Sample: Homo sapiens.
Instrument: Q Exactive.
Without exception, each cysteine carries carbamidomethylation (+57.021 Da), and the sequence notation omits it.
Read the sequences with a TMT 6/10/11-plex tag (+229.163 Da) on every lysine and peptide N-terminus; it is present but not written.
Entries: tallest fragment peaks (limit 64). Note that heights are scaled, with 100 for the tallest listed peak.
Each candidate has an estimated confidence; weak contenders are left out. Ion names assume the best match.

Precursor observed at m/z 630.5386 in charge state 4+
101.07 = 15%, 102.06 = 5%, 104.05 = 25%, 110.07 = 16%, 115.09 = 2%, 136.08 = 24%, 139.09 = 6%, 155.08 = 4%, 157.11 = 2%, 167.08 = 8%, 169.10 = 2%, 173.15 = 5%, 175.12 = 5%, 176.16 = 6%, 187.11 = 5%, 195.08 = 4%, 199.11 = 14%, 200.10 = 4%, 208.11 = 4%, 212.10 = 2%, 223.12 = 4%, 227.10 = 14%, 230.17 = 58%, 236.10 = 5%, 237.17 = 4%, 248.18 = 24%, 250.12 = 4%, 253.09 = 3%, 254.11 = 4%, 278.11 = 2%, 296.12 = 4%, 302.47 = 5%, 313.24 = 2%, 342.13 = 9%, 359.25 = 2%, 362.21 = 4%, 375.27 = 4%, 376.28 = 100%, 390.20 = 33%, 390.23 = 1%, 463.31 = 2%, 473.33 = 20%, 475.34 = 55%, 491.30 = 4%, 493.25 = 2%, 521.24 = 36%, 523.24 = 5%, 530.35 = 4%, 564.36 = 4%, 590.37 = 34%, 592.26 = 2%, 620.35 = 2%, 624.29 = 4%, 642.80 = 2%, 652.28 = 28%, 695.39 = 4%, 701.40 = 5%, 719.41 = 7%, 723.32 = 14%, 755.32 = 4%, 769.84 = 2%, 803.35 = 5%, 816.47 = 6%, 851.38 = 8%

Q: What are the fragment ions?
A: y_1 (376.28) | cleaved tag (230.17) | y_2 (475.34) | b_2 (521.24) | y_3 (590.37) | b_1 (390.20) | b_3 (652.28) | immonium M (104.05) | immonium Y (136.08) | immonium H (110.07) | immonium Q (101.07) | b_4 (723.32) | int PE (227.10) | int PE-CO (199.11) | int PED (342.13) | b_5 (851.38) | y_4 (719.41) | y_5 (816.47) | y_4-H2O (701.40) | b_11-H3PO4++ (803.35) | immonium E (102.06) | int NRHD (523.24) | a_3 (624.29) | int YN-CO (250.12) | a_1 (362.21) | int AQ (200.10) | int HD (253.09) | a_2 (493.25) | y_1-NH3 (359.25) | int YN (278.11) | b_8++ (642.80)

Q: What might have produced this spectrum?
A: CMMAQYNRHDS(+79.97)PEDVK
ID confidence: 99%

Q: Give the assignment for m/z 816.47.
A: Peak at m/z 816.47, assigned y_5: the last 5 residues (PEDVK), charge 1+.

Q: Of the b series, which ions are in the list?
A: b1, b2, b3, b4, b5 and b8.

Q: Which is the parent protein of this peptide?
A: Stress-induced-phosphoprotein 1 (STIP1, P31948), residues 471 to 486.